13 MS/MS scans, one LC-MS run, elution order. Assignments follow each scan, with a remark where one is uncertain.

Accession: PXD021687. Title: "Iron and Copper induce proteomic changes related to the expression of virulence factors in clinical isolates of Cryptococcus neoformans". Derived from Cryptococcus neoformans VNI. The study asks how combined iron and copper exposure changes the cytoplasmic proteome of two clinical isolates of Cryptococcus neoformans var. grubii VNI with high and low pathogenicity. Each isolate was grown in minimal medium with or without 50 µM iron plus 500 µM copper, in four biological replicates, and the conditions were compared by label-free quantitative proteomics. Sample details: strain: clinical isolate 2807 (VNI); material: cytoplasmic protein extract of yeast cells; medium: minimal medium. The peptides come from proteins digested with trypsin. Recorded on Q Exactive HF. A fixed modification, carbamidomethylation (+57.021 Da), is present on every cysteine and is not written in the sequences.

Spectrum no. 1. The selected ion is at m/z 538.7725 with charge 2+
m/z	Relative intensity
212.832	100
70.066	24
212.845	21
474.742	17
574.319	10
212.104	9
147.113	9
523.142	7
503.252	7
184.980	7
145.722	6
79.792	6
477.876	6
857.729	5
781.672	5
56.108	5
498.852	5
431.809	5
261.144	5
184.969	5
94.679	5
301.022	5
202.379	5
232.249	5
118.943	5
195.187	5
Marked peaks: y1 +K at 147.113; y5 at 574.319; y8++ +PNY at 474.742; y9++ +G at 503.252; P immonium at 70.066
ID: AGPNYQEGLK
Conf.: 85%
Theoretical neutral mass: 1075.5298 Da
Source protein: ATP-citrate synthase (CNAG_04640, J9W0K1)
Order not fixed by the main ion series: P3-Y5, Q6-L9

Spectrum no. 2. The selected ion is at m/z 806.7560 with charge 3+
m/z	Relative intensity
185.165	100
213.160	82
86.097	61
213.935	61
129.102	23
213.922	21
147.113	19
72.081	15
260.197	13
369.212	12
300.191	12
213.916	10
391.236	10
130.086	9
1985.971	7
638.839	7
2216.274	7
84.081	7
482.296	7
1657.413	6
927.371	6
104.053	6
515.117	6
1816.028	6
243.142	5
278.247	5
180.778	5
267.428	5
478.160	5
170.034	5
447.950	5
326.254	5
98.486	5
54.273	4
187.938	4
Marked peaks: y1 +K at 147.113; y2 +I at 260.197; y3 +M at 391.236; b2 +IV at 213.160; b3 +S at 300.191; y1-H2O at 129.102; y1-NH3 at 130.086; b4-H2O at 369.212; b5-H2O at 482.296; a2 at 185.165; V immonium at 72.081; K-NH3 immonium at 84.081; L/I immonium at 86.097; M immonium at 104.053
ID: IVSSIEQKEESKGNEAQVAMIK
Conf.: 60%

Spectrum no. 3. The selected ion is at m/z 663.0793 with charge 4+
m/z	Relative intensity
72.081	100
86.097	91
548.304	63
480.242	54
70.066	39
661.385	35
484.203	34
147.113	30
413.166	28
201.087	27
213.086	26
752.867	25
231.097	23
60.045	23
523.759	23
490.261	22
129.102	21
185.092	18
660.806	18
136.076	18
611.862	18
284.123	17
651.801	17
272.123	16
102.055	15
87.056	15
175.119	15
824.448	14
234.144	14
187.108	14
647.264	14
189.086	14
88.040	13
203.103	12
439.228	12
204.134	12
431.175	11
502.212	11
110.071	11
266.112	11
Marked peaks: y1 +K at 147.113; y2 +G at 204.134; y6 at 490.261; y11++ at 480.242; y12++ +S at 523.759; b2 +TT at 203.103; b12++ at 660.806; b14++ +LA at 752.867; y1-H2O at 129.102; y2-NH3 at 187.108; b2-H2O at 185.092; b12-H2O++ at 651.801; int. PD at 213.086; S immonium at 60.045; P immonium at 70.066; V immonium at 72.081; L/I immonium at 86.097; N immonium at 87.056; D immonium at 88.040; H immonium at 110.071; Y immonium at 136.076
ID: TTHHGHTGYLNTLAVSPDGSLAASGGK
Conf.: 90%
Theoretical neutral mass: 2648.2943 Da
Source protein: Guanine nucleotide-binding protein subunit beta-like protein (CNAG_05465, J9W3X8)
Order not fixed by the main ion series: H3-T12, L13-A14, P17-L21, A22-G25

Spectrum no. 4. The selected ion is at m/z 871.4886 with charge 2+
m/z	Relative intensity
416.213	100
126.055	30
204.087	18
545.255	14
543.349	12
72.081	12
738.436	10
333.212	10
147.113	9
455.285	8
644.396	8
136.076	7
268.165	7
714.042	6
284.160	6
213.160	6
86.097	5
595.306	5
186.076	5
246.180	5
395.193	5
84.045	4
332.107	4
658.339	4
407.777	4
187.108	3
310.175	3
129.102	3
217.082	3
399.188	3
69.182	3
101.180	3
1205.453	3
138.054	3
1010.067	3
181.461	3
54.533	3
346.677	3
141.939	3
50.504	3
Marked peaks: y1 +K at 147.113; y2 +V at 246.180; y3 +S at 333.212; y5 +PI at 543.349; y6 +T at 644.396; b2 +VS at 187.108; y1-H2O at 129.102; b3-H2O at 268.165; V immonium at 72.081; L/I immonium at 86.097
ID: VSVSTSSSLLHTPISVK
Conf.: 90%
Theoretical neutral mass: 1740.9622 Da
Source protein: 5-methyltetrahydropteroyltriglutamate--homocysteine S-methyltransferase (CNAG_01890, J9VXF1)
Order not fixed by the main ion series: V1-S2, V3-H11, P13-I14

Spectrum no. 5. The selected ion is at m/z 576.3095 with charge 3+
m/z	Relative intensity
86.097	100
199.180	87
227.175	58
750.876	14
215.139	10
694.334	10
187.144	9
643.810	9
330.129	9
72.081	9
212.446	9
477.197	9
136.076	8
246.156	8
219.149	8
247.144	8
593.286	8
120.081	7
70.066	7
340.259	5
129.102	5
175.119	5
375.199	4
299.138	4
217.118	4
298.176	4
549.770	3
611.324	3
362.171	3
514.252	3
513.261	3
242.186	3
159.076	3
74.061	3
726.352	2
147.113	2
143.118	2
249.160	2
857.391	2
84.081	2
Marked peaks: y1 +R at 175.119; y2 +A at 246.156; y3 +E at 375.199; y5 +HV at 611.324; y6 +D at 726.352; y7 +M at 857.391; y9++ +GI at 514.252; y10++ +A at 549.770; y11++ +S at 593.286; y12++ +T at 643.810; y13++ +T at 694.334; y14++ +L at 750.876; b2 +II at 227.175; b3 +L at 340.259; a2 at 199.180; int. SA at 159.076; int. LT-CO at 187.144; int. LT at 215.139; V immonium at 72.081; T immonium at 74.061; L/I immonium at 86.097
ID: IILTTSAGIMDHVEAR
Conf.: 99%
Theoretical neutral mass: 1725.9084 Da
Source protein: Small subunit ribosomal protein S22-A (CNAG_01951, J9VXK6)
Order not fixed by the main ion series: G8-I9, H12-V13

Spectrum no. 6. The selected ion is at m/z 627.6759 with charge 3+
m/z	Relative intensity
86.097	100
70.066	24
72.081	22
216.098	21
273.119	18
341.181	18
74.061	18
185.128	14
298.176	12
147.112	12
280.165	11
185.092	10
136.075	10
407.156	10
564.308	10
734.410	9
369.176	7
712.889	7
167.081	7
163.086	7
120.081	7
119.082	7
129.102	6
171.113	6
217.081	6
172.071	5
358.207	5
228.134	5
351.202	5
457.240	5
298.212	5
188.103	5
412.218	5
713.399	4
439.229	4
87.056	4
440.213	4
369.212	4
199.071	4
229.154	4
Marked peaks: y1 +K at 147.112; y1++ at 74.061; y9++ at 564.308; y12++ +PSI at 712.889; b2 +TN at 216.098; b3 +G at 273.119; b5 +LA at 457.240; y1-H2O at 129.102; b2-NH3 at 199.071; b4-NH3 at 369.176; b5-H2O at 439.229; b5-NH3 at 440.213; a2 at 188.103; int. PS-H2O at 167.081; int. GL at 171.113; int. NG at 172.071; int. PS at 185.092; int. LA at 185.128; int. PSI-H2O at 280.165; int. PSI at 298.176; int. LAPS at 369.212; P immonium at 70.066; L/I immonium at 86.097; N immonium at 87.056; Y immonium at 136.075
ID: TNGLAPSIPEDLYHLIK
Conf.: 90%
Theoretical neutral mass: 1880.0044 Da
Source protein: Small subunit ribosomal protein S13e (CNAG_01153, J9VKK2)
Order not fixed by the main ion series: T1-N2, L4-A5, P6-I8, P9-I16

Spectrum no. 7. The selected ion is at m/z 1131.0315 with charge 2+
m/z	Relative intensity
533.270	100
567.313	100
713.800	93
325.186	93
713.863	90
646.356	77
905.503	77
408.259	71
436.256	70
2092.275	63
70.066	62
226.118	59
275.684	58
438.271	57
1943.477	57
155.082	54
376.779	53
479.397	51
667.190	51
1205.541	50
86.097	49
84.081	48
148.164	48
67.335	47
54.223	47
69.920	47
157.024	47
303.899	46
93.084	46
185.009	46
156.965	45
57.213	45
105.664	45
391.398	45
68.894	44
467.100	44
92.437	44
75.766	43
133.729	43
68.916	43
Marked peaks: b2 +GP at 155.082; b3 +A at 226.118; b5 +PL at 436.256; b9 at 905.503; b6-NH3 at 533.270; b7-NH3 at 646.356; a5 at 408.259; int. PLN at 325.186; int. PLNL at 438.271; int. PLNLE at 567.313; P immonium at 70.066; K-NH3 immonium at 84.081; L/I immonium at 86.097
ID: GPAPLNLEIPEYAFNDDEEK
Conf.: 60%

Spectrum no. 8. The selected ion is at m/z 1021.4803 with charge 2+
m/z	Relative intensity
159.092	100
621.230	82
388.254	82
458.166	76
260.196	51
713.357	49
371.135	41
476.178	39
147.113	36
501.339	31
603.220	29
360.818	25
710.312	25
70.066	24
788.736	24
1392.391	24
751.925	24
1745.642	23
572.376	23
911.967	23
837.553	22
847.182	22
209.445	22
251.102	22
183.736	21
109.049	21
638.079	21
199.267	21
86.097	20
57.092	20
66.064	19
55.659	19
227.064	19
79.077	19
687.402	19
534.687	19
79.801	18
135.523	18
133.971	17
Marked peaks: y1 +K at 147.113; b6 at 621.230; L/I immonium at 86.097
ID: M[+15.9949]AGESESNLRKAFEEAEK
Conf.: 55%

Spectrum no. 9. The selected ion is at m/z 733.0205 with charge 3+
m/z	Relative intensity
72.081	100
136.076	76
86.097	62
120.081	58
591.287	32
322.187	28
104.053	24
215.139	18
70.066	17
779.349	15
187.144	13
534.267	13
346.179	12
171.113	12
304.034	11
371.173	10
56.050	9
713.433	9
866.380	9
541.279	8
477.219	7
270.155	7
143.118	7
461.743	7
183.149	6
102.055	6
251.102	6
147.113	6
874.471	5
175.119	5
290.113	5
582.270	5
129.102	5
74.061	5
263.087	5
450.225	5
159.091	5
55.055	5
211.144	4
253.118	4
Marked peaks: y1 +R at 175.119; y2 +F at 322.187; y4 +PD at 534.267; y5 +G at 591.287; y7 +GM at 779.349; y8 +S at 866.380; b2 +VA at 171.113; b5 +PIC at 541.279; a2 at 143.118; int. PI-CO at 183.149; int. PI at 211.144; int. YS at 251.102; int. PIC at 371.173; int. PICPN at 582.270; P immonium at 70.066; V immonium at 72.081; L/I immonium at 86.097; M immonium at 104.053; F immonium at 120.081; Y immonium at 136.076
ID: VAPICPNIGFVYSGMGPDFR
Conf.: 90%
Theoretical neutral mass: 2196.0496 Da
Source protein: Proteasome subunit alpha type (CNAG_03941, J9VJ64)
Order not fixed by the main ion series: V1-A2, P3-C5, P6-Y12, G14-M15, P17-D18

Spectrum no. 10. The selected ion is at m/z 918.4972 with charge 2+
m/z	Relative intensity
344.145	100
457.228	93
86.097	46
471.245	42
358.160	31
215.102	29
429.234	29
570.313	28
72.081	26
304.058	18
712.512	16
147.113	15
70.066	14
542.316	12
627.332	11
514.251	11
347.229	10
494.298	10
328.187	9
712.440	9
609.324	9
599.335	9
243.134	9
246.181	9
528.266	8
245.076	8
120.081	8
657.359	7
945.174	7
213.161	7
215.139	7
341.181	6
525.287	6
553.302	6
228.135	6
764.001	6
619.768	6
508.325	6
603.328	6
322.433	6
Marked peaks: y1 +K at 147.113; y2 +V at 246.181; y3 +T at 347.229; y4 +F at 494.298; y5 +Y at 657.359; b2 +VD at 215.102; b3 +E at 344.145; b4 +I at 457.228; b5 +L at 570.313; b6 +G at 627.332; b6-H2O at 609.324; a4 at 429.234; a5 at 542.316; a6 at 599.335; int. EI-CO at 215.139; int. IN at 228.135; int. EI at 243.134; int. DE at 245.076; int. DEI at 358.160; int. DEIL at 471.245; P immonium at 70.066; V immonium at 72.081; L/I immonium at 86.097; F immonium at 120.081
ID: VDEILGPINEVYFTVK
Conf.: 99%
Theoretical neutral mass: 1834.9717 Da
Source protein: H/ACA ribonucleoprotein complex subunit (CNAG_04259, J9VWL8)
Order not fixed by the main ion series: V1-D2, P7-V11

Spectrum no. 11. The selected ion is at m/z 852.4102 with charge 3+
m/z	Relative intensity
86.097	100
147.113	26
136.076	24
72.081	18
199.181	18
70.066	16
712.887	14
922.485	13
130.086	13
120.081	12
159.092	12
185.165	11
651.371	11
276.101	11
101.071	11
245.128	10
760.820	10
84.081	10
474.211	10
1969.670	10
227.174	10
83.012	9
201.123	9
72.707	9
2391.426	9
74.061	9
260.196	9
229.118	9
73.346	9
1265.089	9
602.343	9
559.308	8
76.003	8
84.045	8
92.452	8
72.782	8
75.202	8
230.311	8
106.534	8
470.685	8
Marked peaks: y1 +K at 147.113; y1++ at 74.061; y2 +L at 260.196; y5 +YDI at 651.371; y8 +AEA at 922.485; b13++ at 760.820; y1-NH3 at 130.086; int. LI-CO at 199.181; int. DI-CO at 201.123; int. LI at 227.174; int. DI at 229.118; int. M[+15.9949]Q at 276.101; V immonium at 72.081; E-H2O immonium at 84.045; K-NH3 immonium at 84.081; L/I immonium at 86.097; Q immonium at 101.071; Y immonium at 136.076
ID: M[+15.9949]VHNGIEYGDM[+15.9949]QLIAEAYDILK
Conf.: 60%

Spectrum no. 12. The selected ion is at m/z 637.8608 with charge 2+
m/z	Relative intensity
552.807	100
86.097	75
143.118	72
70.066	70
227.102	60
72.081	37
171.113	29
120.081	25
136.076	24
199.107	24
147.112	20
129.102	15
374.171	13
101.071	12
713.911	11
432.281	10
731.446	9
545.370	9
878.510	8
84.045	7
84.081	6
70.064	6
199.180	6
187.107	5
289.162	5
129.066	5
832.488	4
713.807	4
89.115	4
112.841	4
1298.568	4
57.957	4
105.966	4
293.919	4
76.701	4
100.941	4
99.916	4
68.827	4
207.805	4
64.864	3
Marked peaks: y1 +K at 147.112; y4 +TAL at 432.281; y5 +L at 545.370; y6 +W at 731.446; y7 +F at 878.510; y9++ +PE at 552.807; b2 +GI at 171.113; y1-H2O at 129.102; a2 at 143.118; int. PE-CO at 199.107; int. PE at 227.102; int. PEF at 374.171; P immonium at 70.066; E-H2O immonium at 84.045; K-NH3 immonium at 84.081; L/I immonium at 86.097; F immonium at 120.081
ID: GIPEFWLTALK
Conf.: 99%
Theoretical neutral mass: 1273.7071 Da
Source protein: Nucleosome assembly protein 1-like 1 (CNAG_02091, J9VML6)
Order not fixed by the main ion series: G1-I2, P3-E4, T8-L10

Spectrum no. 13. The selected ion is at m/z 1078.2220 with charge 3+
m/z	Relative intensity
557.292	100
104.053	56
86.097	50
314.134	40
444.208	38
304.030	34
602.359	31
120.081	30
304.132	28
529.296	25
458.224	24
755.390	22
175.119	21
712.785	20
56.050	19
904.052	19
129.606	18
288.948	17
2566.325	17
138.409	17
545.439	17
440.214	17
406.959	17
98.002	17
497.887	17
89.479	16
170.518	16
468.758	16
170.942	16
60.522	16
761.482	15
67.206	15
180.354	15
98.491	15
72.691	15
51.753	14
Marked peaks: y1 +R at 175.119; y5 at 602.359; b5 at 458.224; b6 +V at 557.292; b8 +PT at 755.390; b5-H2O at 440.214; a6 at 529.296; int. TMA at 304.132; int. PDT at 314.134; L/I immonium at 86.097; M immonium at 104.053; F immonium at 120.081
ID: ITGADVPTPYAESLETMAFPDTPLITNVIR
Conf.: 60%